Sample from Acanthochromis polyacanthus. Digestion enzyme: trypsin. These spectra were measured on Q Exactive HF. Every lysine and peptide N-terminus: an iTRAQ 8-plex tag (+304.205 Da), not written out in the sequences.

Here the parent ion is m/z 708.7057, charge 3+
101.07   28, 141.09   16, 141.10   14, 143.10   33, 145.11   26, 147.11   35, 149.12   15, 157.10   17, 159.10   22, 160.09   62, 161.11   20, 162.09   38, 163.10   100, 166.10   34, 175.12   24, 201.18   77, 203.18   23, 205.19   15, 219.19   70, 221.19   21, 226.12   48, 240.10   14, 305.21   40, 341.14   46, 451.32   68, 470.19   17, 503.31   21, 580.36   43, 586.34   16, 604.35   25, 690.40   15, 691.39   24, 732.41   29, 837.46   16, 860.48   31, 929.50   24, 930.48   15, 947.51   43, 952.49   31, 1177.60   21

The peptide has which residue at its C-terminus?
Lysine, symbol K.

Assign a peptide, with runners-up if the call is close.
PTTQQSPQDEQEK [99%]

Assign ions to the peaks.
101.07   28 [Q immonium], 141.09   16 [?], 141.10   14 [?], 143.10   33 [?], 145.11   26 [?], 147.11   35 [?], 149.12   15 [?], 157.10   17 [?], 159.10   22 [?], 160.09   62 [?], 161.11   20 [?], 162.09   38 [?], 163.10   100 [?], 166.10   34 [?], 175.12   24 [?], 201.18   77 [?], 203.18   23 [?], 205.19   15 [?], 219.19   70 [?], 221.19   21 [?], 226.12   48 [?], 240.10   14 [?], 305.21   40 [tag ion], 341.14   46 [internal PQD], 451.32   68 [y1+], 470.19   17 [internal PQDE], 503.31   21 [b2+], 580.36   43 [y2+], 586.34   16 [b3-H2O+], 604.35   25 [b3+], 690.40   15 [y3-H2O+], 691.39   24 [y3-NH3+], 732.41   29 [b4+], 837.46   16 [y4+], 860.48   31 [b5+], 929.50   24 [b6-H2O+], 930.48   15 [b6-NH3+], 947.51   43 [b6+], 952.49   31 [y5+], 1177.60   21 [y7+]

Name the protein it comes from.
Vacuolar protein sorting-associated protein 35 (A0A3Q1H980), residues 15 to 27 (other genes whose proteins hold it: 1).

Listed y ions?
y1, y2, y4, y5 and y7.

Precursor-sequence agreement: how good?
Error -0.2 ppm vs. calculated m/z 708.7058.